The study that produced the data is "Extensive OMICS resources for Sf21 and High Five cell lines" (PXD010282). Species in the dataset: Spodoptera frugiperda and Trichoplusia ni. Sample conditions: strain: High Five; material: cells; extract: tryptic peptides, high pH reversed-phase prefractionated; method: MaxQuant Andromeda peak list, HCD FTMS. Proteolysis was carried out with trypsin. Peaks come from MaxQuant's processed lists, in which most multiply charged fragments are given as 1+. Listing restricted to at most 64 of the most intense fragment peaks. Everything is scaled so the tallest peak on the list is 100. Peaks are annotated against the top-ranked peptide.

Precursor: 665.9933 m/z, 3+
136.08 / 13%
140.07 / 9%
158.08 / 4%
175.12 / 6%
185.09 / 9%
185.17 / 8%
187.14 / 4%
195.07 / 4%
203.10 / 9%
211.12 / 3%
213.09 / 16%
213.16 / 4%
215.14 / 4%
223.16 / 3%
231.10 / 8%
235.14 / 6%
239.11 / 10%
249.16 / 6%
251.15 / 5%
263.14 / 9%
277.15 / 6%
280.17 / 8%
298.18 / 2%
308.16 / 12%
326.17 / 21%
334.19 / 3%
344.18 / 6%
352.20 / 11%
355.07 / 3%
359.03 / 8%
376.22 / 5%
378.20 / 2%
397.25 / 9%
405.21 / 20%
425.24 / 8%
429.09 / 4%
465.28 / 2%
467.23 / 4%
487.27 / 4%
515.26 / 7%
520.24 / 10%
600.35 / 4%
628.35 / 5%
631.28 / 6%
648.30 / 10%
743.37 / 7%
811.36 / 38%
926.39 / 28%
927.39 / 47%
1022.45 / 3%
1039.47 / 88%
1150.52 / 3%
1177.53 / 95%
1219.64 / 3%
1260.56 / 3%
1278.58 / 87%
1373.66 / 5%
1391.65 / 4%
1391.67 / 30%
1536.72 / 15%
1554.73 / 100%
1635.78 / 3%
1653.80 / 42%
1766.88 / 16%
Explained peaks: 175.12 -> y1 +R | 405.21 -> y3 +TE | 520.24 -> y4 +D | 648.30 -> y5 +Q | 811.36 -> y6 +Y | 926.39 -> y7 +D | 1039.47 -> y8 +L | 231.10 -> b2 +ET | 344.18 -> b3 +L | 1260.56 -> y10-17 | 213.09 -> b2-18 | 326.17 -> b3-18 | 425.24 -> b4-18 | 203.10 -> a2 | 334.19 -> internal LTH-18 | 352.20 -> internal LTH | 376.22 -> internal LVY | 378.20 -> internal YLT | 465.28 -> internal LTHL | 467.23 -> internal THLD | 515.26 -> internal YLTH | 136.08 -> immonium Y
Best match: ETLVYLTHLDYQDTER
P(correct): 99%
Runners-up: none found
Molecular formula: C88H134N22O31 | Error: -0.2 ppm | Intensity explained: 34% | Stretches of unproven order: E1-T2, V4-H8, T14-E15